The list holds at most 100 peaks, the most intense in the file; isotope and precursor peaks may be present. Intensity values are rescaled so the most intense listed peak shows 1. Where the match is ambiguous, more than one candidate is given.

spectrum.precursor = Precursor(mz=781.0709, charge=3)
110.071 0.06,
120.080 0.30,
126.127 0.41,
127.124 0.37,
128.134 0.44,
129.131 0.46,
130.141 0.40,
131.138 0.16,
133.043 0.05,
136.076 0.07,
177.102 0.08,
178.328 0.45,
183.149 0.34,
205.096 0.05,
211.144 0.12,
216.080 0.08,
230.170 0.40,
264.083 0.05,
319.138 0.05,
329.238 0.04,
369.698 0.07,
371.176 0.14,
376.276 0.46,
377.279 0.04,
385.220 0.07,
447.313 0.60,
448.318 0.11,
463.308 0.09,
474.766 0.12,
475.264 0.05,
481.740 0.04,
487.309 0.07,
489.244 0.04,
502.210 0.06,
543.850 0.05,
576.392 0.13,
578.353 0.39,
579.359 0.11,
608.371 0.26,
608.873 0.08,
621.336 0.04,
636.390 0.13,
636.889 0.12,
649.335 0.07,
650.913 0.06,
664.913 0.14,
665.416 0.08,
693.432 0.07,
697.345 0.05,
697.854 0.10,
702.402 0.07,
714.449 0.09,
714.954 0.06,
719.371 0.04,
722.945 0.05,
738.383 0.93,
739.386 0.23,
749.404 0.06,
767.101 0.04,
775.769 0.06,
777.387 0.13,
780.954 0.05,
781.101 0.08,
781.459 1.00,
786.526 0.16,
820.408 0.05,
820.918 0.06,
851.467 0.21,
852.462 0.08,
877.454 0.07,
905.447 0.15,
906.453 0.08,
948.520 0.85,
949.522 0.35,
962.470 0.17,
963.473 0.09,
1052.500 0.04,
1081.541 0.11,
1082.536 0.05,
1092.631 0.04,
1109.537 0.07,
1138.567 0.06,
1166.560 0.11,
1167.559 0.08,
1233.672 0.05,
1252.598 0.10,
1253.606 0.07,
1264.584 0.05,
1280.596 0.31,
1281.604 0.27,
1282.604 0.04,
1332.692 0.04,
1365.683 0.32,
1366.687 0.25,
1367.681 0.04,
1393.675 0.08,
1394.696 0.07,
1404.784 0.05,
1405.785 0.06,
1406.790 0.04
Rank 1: IDRYTQQGFGNLPIC(+57.02)MAK(+229.16) (confidence 99%)
Modified residues: carbamidomethylation on C15 and a TMT 6/10/11-plex tag on K18 | Molecular formula: C100[13C]4H166N27[15N]O29S2 | Error: -0.5 ppm | Cleavages seen: 14 of 17 | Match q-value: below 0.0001 | Measured neutral mass: 2340.191 Da
Matched peaks: 120.080: imm(F); 126.127: reporter ion; 127.124: reporter ion; 128.134: reporter ion; 129.131: reporter ion; 130.141: reporter ion; 131.138: reporter ion; 133.043: imm(C(cam)); 136.076: imm(Y); 177.102: internal GF-CO; 183.149: internal LP-CO; 205.096: internal GF; 211.144: internal LP; 230.170: whole tag; 319.138: internal FGN; 369.698: y4++; 371.176: internal PIC(+57.02); 376.276: y1+; 377.279: y1+ iso1; 385.220: b3+; 447.313: y2+; 448.318: y2+ iso1; 474.766: y6++; 475.264: y6++ iso1; 481.740: b8++; 578.353: y3+; 579.359: y3+ iso1; 621.336: a5+; 649.335: b5+; 697.345: b12++; 738.383: y4+; 739.386: y4+ iso1; 777.387: b6+; 851.467: y5+; 852.462: y5+ iso1; 877.454: a7+; 905.447: b7+; 906.453: b7+ iso1; 948.520: y6+; 949.522: y6+ iso1; 962.470: b8+; 963.473: b8+ iso1; 1081.541: a9+; 1082.536: a9+ iso1; 1109.537: b9+; 1138.567: a10+; 1166.560: b10+; 1167.559: b10+ iso1; 1252.598: a11+; 1253.606: a11+ iso1; 1280.596: b11+; 1281.604: b11+ iso1; 1282.604: b11+ iso2; 1365.683: a12+; 1366.687: a12+ iso1; 1367.681: a12+ iso2; 1393.675: b12+

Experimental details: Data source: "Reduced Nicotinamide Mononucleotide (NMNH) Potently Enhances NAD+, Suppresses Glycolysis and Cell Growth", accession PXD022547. Organism: Homo sapiens. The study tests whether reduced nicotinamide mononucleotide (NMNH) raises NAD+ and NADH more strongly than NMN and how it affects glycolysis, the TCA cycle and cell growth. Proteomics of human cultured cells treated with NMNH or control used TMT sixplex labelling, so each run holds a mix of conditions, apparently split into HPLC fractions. Sample conditions: material: cultured cells. The peptides come from proteins digested with trypsin. MS2 spectra: HCD, acquired on Orbitrap Fusion Lumos.